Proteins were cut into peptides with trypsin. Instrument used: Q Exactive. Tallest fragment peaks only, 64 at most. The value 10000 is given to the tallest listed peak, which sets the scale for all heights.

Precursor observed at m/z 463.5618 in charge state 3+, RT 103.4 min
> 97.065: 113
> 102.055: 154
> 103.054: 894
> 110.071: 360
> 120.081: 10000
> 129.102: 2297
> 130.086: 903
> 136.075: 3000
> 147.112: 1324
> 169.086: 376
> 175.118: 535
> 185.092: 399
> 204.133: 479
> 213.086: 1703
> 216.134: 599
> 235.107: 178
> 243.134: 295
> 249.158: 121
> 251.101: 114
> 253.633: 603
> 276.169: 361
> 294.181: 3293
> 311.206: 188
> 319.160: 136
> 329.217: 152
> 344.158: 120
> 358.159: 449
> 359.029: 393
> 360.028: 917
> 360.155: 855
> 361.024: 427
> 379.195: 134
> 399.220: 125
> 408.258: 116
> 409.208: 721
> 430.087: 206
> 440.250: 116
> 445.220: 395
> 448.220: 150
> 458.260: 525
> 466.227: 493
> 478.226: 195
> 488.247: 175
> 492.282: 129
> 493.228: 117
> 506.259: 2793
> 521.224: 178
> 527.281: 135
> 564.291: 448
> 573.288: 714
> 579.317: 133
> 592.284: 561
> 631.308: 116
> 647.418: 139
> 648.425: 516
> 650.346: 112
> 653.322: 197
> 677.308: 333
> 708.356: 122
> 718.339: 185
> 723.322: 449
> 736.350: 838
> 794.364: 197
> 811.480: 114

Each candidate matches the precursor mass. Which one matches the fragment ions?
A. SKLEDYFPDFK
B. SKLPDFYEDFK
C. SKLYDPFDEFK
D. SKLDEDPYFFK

Option A, SKLEDYFPDFK. Compare the matched b and y ions: 11 for A, 5 for B, 5 for C and 5 for D.

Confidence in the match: 0.99
Assignments: Imm-E = 102.055, Imm-F = 120.081, y1-H2O = 129.102, y1-NH3 = 130.086, Imm-Y = 136.075, y1 = 147.112, internal-PD-CO = 185.092, internal-PD = 213.086, b2 = 216.134, internal-LE = 243.134, y4²⁺ = 253.633, y2-H2O = 276.169, y2 = 294.181, b3-H2O = 311.206, b3 = 329.217, internal-LED = 358.159, internal-FPD = 360.155, y3 = 409.208, b4-H2O = 440.250, b4 = 458.260, y4-H2O = 488.247, y4 = 506.259, internal-LEDY = 521.224, b5 = 573.288, y5 = 653.322, a6 = 708.356, b6-H2O = 718.339, b6 = 736.350